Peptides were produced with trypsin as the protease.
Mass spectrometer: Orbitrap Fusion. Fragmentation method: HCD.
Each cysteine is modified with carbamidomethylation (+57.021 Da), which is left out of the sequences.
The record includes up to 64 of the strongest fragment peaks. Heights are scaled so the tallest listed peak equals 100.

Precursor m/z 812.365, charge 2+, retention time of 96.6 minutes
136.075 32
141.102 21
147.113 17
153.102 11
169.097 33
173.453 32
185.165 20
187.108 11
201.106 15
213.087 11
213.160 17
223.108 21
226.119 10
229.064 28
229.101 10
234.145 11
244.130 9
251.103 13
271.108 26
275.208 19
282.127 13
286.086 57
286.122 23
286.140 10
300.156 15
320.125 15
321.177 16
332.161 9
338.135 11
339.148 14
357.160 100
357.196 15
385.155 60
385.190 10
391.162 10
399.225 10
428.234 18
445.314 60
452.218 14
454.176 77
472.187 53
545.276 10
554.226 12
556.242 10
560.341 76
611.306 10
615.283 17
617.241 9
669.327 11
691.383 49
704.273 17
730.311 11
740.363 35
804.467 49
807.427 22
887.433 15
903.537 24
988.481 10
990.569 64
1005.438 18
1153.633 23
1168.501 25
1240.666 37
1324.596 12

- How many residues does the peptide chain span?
  14 residues.

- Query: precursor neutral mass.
  1622.715 Da [(m/z − 1.00728) × 2].

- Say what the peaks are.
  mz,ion
136.075,Imm-Y
141.102,a2
147.113,y1
169.097,b2
234.145,y2
282.127,b3-H2O
286.122,internal PMG
321.177,y3
339.148,b4-H2O
357.160,b4
385.190,internal PMGV
391.162,internal FQD
452.218,y4
554.226,internal YFQD
615.283,y5
730.311,y6
1005.438,y8
1168.501,y9
1324.596,y11

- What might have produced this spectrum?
  1) APMGVYFQDYMSSK (confidence 0.98)

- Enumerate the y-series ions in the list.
  y1, y2, y3, y4, y5, y6, y8, y9 and y11.

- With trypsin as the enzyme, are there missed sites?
  No site was missed.

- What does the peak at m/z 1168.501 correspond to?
  mz=1168.501; ion=y9; description=the last 9 residues (YFQDYMSSK), charge 1+